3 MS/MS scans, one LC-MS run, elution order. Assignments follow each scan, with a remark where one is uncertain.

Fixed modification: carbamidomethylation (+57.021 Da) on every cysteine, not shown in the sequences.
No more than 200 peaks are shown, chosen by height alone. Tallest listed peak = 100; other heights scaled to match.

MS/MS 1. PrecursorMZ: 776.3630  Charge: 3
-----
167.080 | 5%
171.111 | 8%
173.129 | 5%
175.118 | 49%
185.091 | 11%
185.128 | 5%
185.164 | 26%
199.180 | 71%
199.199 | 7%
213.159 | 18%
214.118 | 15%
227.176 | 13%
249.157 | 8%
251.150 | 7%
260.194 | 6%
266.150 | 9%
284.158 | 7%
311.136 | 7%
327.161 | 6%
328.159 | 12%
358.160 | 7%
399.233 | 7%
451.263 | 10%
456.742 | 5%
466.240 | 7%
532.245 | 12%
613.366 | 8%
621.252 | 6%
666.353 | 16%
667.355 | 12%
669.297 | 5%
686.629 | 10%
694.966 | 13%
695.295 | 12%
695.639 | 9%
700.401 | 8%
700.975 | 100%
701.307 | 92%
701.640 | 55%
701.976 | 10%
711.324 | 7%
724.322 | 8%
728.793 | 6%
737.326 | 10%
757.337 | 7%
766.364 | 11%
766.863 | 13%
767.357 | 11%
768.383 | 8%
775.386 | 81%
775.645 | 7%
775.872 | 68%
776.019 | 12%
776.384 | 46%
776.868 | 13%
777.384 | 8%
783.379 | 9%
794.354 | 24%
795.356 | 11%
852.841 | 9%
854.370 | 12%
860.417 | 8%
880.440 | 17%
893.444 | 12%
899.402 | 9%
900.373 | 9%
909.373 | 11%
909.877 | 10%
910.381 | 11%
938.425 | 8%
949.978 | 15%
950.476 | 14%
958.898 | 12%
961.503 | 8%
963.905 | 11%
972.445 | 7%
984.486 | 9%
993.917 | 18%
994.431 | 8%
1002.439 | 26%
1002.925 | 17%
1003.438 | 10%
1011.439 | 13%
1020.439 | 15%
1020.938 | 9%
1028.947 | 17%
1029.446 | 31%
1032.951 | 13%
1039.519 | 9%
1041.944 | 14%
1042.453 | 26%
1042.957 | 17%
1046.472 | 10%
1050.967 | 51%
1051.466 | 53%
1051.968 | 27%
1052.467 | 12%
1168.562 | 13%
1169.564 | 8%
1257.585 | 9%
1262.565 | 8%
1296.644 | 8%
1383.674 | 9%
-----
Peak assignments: 175.118 y1+ +R, 532.245 y5+, 860.417 y8+ +TNI, 1046.472 y10+ +GE, 852.841 y16++, 909.373 y17++ +L, 958.898 y18++ +V, 1002.439 y19++ +S, 1050.967 y20++ +P, 700.975 y20+++, 227.176 b2+ +LI, 972.445 y9-NH3+, 1029.446 y10-NH3+, 1262.565 y12-H2O+, 900.373 y17-H2O++, 993.917 y19-NH3++, 1041.944 y20-H2O++, 1042.453 y20-NH3++, 199.180 a2+, 266.150 internal-PSV-H2O, 284.158 internal-PSV, 701.307 y20+++ iso1, 701.640 y20+++ iso2, 701.976 y20+++ iso3, 909.877 y17++ iso1, 910.381 y17++ iso2, 1042.957 y20-NH3++ iso1, 1051.466 y20++ iso1, 1051.968 y20++ iso2, 1052.467 y20++ iso3
Best hit: LIPSVLEAGEAYGETNIGNGER with a calcium ion in place of two protons (+37.947 Da); the site is not settled
Confidence in the match: weak

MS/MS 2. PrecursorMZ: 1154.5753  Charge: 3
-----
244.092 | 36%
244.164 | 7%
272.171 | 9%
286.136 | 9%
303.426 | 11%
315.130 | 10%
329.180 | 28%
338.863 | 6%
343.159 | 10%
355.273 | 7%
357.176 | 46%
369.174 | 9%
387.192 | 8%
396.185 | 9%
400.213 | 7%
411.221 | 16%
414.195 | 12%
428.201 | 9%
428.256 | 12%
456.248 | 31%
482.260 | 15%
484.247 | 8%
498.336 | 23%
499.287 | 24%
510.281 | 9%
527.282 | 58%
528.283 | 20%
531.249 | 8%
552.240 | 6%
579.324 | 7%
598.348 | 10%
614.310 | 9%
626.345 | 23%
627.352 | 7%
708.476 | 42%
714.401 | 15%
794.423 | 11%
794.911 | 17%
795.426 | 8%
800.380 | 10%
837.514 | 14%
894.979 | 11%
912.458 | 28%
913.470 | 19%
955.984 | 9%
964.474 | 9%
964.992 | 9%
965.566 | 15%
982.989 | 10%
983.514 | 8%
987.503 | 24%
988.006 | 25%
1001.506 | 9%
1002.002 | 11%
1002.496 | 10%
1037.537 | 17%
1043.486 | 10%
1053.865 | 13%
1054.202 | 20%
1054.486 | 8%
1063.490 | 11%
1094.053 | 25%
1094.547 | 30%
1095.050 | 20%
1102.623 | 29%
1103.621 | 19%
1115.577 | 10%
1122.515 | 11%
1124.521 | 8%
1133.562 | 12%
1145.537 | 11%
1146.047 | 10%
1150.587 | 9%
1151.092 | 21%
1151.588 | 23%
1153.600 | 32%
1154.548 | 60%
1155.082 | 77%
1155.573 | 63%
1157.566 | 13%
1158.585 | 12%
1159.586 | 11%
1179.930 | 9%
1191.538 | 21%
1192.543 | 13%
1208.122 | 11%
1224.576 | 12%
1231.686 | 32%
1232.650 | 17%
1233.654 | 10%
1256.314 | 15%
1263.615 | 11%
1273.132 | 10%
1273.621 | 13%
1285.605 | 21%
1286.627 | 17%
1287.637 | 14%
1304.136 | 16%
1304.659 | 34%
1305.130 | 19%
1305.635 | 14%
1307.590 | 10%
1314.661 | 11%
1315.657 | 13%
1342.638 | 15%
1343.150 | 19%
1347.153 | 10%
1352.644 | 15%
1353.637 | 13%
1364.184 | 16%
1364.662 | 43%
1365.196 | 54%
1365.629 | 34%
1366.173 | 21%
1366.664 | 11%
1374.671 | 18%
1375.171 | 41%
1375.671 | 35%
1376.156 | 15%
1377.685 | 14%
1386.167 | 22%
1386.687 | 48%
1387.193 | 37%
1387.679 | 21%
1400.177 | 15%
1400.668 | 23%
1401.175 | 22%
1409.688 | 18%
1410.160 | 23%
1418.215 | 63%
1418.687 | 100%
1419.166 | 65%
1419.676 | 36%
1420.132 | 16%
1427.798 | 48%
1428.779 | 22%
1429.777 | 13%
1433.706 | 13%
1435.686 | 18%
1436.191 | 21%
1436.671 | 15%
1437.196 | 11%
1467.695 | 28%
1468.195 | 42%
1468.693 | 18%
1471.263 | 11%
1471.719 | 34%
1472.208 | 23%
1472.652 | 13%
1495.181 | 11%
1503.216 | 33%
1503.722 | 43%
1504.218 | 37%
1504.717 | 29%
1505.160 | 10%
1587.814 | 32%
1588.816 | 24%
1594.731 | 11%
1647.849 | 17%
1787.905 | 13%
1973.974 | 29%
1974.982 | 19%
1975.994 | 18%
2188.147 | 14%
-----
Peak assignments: 498.336 y4+, 708.476 y6+ +PL, 837.514 y7+ +E, 965.566 y8+ +Q, 1102.623 y9+ +H, 1231.686 y10+ +E, 1427.798 y12+ +PV, 714.401 y12++, 1587.814 y13+ +C, 794.423 y13++, 1787.905 y15+ +TV, 1973.974 y17+ +GE, 987.503 y17++, 1094.053 y19++ +NV, 1150.587 y20++ +I, 1208.122 y21++ +D, 1374.671 y24++ +GM(ox)E, 1467.695 y26++ +VS, 1503.216 y27++ +A, 244.092 b3+ +AGD, 357.176 b4+ +L, 456.248 b5+ +V, 527.282 b6+ +A, 626.345 b7+ +V, 1263.615 y22-H2O++, 1366.173 y24-NH3++, 1409.688 y25-NH3++, 329.180 a4+, 499.287 a6+, 286.136 internal-GDL, 343.159 internal-DIN, 528.283 b6+ iso1, 627.352 b7+ iso1, 988.006 y17++ iso1, 1094.547 y19++ iso1, 1095.050 y19++ iso2, 1103.621 y9+ iso1, 1151.092 y20++ iso1, 1151.588 y20++ iso2, 1366.664 y24-NH3++ iso1, 1375.171 y24++ iso1, 1375.671 y24++ iso2, 1468.195 y26++ iso1, 1468.693 y26++ iso2, 1503.722 y27++ iso1, 1504.218 y27++ iso2, 1504.717 y27++ iso3, 1588.816 y13+ iso1, 1974.982 y17+ iso1, 1975.994 y17+ iso2
Best hit: AGDLVAVSGM(ox)EDINVGETVCPVEHQEPLPILR via the M+1 peak
Confidence in the match: very strong
Modifications: oxidation on M10; Bond coverage: 19 of 31

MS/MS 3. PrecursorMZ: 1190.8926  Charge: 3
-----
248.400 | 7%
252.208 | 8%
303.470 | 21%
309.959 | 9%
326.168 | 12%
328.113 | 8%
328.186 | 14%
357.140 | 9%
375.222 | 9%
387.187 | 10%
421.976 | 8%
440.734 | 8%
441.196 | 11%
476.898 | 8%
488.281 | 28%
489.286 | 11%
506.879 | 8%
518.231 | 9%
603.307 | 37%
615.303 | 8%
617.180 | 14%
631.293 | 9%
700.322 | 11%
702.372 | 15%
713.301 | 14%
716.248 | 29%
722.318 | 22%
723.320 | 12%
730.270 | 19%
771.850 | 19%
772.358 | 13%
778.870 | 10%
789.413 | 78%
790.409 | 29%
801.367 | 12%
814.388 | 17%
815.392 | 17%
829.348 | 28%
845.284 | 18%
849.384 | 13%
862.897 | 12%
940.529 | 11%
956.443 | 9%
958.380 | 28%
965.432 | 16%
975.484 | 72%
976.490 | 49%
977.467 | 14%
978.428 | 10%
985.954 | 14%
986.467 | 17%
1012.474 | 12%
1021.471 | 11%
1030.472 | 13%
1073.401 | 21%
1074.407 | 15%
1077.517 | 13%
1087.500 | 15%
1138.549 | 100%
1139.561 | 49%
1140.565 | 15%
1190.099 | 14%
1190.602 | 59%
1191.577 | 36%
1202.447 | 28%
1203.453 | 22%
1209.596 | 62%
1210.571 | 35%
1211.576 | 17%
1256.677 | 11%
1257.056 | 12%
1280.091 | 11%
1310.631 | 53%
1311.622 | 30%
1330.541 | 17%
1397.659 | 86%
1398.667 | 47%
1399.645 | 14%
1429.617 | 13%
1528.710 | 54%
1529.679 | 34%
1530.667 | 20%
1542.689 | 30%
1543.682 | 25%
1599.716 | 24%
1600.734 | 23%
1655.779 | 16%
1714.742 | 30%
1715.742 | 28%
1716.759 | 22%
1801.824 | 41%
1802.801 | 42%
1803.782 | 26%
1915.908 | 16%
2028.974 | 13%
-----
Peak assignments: 488.281 y5+, 603.307 y6+ +D, 702.372 y7+ +V, 789.413 y8+ +S, 975.484 y9+ +W, 1138.549 y10+ +Y, 1209.596 y11+ +A, 1310.631 y12+ +T, 1397.659 y13+ +S, 1528.710 y14+ +M, 1599.716 y15+ +A, 1714.742 y16+ +D, 1801.824 y17+ +S, 326.168 b3+ +IPD, 441.196 b4+ +D, 730.270 b6+ +CE, 829.348 b7+ +V, 958.380 b8+ +E, 1073.401 b9+ +D, 1202.447 b10+ +E, 1330.541 b11+ +K, 722.318 b12++ +L, 1542.689 b13+ +V, 771.850 b13++, 1655.779 b14+ +L, 985.954 b17++ +LSD, 1021.471 b18++ +A, 849.384 y16-NH3++, 713.301 b12-H2O++, 977.467 b17-NH3++, 1012.474 b18-H2O++, 328.113 internal-PDD, 387.187 internal-LSDA, 617.180 internal-PDDCE, 716.248 internal-PDDCEV, 489.286 y5+ iso1, 772.358 b13++ iso1, 790.409 y8+ iso1, 976.490 y9+ iso1, 1074.407 b9+ iso1, 1139.561 y10+ iso1, 1140.565 y10+ iso2, 1203.453 b10+ iso1, 1398.667 y13+ iso1, 1543.682 b13+ iso1, 1715.742 y16+ iso1, 1716.759 y16+ iso2
Best hit: IPDDCEVEDEKLVLLSDAMSTAYWSVDNAGVK via the M+1 peak
Confidence in the match: very strong
Modifications: only the fixed ones; Bond coverage: 24 of 31

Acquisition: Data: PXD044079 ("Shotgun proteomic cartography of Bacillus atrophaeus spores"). Sampled organism(s): Bacillus atrophaeus ATCC 9372. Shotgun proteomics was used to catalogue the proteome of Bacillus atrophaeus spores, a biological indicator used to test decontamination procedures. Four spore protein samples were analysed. Recorded for this sample: strain: ATCC 9372; material: spores; extract: SDS-PAGE single band, trypsin digest. Cleavage enzyme: trypsin. MS used: Q Exactive HF.